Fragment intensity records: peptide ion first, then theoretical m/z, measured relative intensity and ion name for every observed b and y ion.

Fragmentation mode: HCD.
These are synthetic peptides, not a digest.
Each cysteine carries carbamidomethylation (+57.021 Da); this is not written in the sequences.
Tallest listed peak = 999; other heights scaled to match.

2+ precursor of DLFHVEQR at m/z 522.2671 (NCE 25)
408.212  999 (y6++),
334.677  682 (y5++),
668.347  534 (y5),
531.289  511 (y4),
513.246  399 (b4),
464.754  286 (y7++),
303.178  284 (y2),
432.220  266 (y3),
229.118  244 (b2),
815.416  232 (y6),
741.357  184 (b6),
612.314  140 (b5),
175.119  63 (y1),
376.187  49 (b3),
869.415  32 (b7)

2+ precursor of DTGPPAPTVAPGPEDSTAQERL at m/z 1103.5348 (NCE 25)
966.987  999 (y19++),
1299.618  984 (y12),
539.246  839 (b6),
907.452  783 (b10),
995.497  610 (y20++),
836.415  429 (b9),
834.415  412 (y16++),
1370.655  306 (y13),
804.421  107 (y7),
1037.987  98 (b21++),
545.304  93 (y4),
1202.565  81 (y11),
288.203  77 (y2),
417.246  73 (y3),
737.346  69 (b8),
1145.543  68 (y10),
371.156  67 (b4),
919.448  64 (y8),
468.209  51 (b5),
616.341  41 (y5),
717.389  38 (y6),
650.312  37 (y12++),
1469.723  31 (y14),
636.299  24 (b7),
1061.526  24 (b12),
918.460  24 (y18++),
1004.505  19 (b11),
685.831  16 (y13++)

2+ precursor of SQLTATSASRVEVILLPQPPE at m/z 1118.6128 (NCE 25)
342.166  999 (y3),
1669.948  375 (b16),
567.277  236 (y5),
1895.060  168 (b18),
1556.864  95 (b15),
1443.780  83 (b14),
680.361  76 (y6),
245.113  75 (y2),
722.394  56 (b14++),
1330.696  47 (b13),
665.852  42 (b13++),
778.936  41 (b15++),
1231.628  29 (b12),
835.478  16 (b16++),
616.318  14 (b12++),
793.445  13 (y7),
1767.001  13 (b17),
329.182  10 (b3)

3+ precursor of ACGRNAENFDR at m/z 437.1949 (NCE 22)
539.755  999 (y9++),
437.185  521 (b8++),
619.770  420 (y10++),
551.257  229 (y4),
232.075  106 (b2),
380.164  85 (b7++),
680.300  42 (y5),
630.278  36 (b6),
759.320  35 (b7),
175.119  30 (y1),
290.146  28 (y2),
315.642  27 (b6++),
559.241  24 (b5),
280.124  21 (b5++),
276.132  15 (y4++),
873.363  14 (b8),
511.244  10 (y8++),
376.172  5 (y6++),
510.719  5 (b9++),
445.198  3 (b4),
219.111  2 (y3++)

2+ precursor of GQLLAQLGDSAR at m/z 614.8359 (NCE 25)
817.416  999 (y8),
505.237  567 (y5),
299.171  554 (b3),
930.500  491 (y9),
186.087  482 (b2),
746.379  423 (y7),
618.321  317 (y6),
1043.584  275 (y10),
522.296  154 (y10++),
412.255  139 (b4),
483.293  118 (b5),
724.435  117 (b7),
448.215  86 (y4),
175.119  77 (y1),
465.754  62 (y9++),
611.351  48 (b6),
781.457  30 (b8)

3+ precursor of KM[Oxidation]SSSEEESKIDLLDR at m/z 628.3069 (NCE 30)
631.341  999 (y5),
744.425  988 (y6),
804.392  699 (y14++),
516.314  452 (y4),
877.909  442 (y15++),
175.119  366 (y1),
480.280  316 (y8++),
959.552  214 (y8),
924.362  184 (b8),
1011.394  168 (b9),
609.322  163 (y10++),
436.764  151 (y7++),
872.520  147 (y7),
666.276  141 (b6),
403.230  133 (y3),
795.319  132 (b7),
626.790  123 (b11++),
684.303  108 (b12++),
760.876  106 (y13++),
544.801  95 (y9++),
276.138  93 (b2),
290.146  79 (y2),
717.360  79 (y12++),
1088.595  65 (y9),
854.901  62 (b15++),
740.845  55 (b13++),
673.844  52 (y11++),
1139.489  41 (b10),
537.234  35 (b5),
570.248  28 (b10++),
372.716  23 (y6++),
363.170  22 (b3)

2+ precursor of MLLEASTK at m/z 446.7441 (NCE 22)
648.356  999 (y6),
245.132  343 (b2),
761.440  281 (y7),
535.272  186 (y5),
406.230  64 (y4),
358.216  39 (b3),
324.682  35 (y6++),
381.224  23 (y7++),
335.193  20 (y3),
487.258  11 (b4),
248.160  11 (y2),
147.113  8 (y1)

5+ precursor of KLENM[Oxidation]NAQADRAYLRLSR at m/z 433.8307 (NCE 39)
175.119  999 (y1),
407.567  871 (y10+++),
450.253  779 (y11+++),
345.545  741 (y8+++),
473.932  712 (y12+++),
439.764  551 (y7++),
375.235  415 (y3),
511.946  352 (y13+++),
485.272  259 (b4),
262.151  252 (y2),
404.245  233 (y6++),
371.229  209 (b3),
383.888  149 (y9+++),
242.186  144 (b2),
322.714  113 (y5++),
517.815  112 (y8++),
632.307  69 (b5),
597.637  55 (b15+++),
266.172  50 (y4++),
560.958  46 (y14+++),
316.657  41 (b5++)

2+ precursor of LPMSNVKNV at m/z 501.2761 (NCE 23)
444.734  999 (y8++),
791.408  209 (y7),
770.423  147 (b7),
888.461  139 (y8),
232.129  125 (y2),
660.367  123 (y6),
211.144  102 (b2),
642.328  77 (b6),
442.737  74 (b8++),
360.224  54 (y3),
396.208  41 (y7++),
573.336  24 (y5),
342.185  23 (b3),
543.260  21 (b5),
385.715  19 (b7++),
118.086  16 (y1),
459.293  14 (y4),
884.466  13 (b8),
429.217  12 (b4)